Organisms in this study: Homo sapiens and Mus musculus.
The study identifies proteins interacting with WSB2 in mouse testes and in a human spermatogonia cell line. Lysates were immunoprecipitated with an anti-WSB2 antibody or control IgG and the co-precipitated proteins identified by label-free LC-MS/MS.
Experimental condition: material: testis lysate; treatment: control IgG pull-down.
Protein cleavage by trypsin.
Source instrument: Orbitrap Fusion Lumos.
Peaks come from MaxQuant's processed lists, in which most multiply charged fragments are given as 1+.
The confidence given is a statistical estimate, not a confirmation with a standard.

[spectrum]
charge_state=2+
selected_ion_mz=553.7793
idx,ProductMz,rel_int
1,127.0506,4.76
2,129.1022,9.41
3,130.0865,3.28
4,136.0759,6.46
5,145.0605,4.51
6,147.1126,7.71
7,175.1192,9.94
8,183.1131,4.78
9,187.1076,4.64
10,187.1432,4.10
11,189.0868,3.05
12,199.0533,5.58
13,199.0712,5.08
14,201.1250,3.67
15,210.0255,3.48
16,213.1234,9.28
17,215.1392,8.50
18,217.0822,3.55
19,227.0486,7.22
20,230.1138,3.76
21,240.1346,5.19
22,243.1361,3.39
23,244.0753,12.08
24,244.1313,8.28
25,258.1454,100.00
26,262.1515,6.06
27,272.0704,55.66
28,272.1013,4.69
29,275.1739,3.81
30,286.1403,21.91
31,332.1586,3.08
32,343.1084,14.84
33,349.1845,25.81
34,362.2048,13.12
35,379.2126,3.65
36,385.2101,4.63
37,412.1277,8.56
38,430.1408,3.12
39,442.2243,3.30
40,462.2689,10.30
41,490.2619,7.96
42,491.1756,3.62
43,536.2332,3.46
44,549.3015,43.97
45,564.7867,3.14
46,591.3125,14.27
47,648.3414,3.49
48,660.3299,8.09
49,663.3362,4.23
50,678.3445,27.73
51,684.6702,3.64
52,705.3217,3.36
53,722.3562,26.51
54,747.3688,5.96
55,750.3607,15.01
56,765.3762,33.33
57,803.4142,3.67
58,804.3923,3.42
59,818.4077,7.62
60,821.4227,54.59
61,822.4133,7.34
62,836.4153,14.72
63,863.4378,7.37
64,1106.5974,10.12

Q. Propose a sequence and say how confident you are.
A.
1) GDIVMTQSQK (confidence 0.99)

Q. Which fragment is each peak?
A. 147.1126: y1, 275.1739: y2, 362.2048: y3, 490.2619: y4, 591.3125: y5, 722.3562: y6, 821.4227: y7, 286.1403: b3, 385.2101: b4, 129.1022: y1-H2O, 130.0865: y1-NH3, 705.3217: y6-NH3, 803.4142: y7-H2O, 804.3923: y7-NH3, 145.0605: a2, 258.1454: a3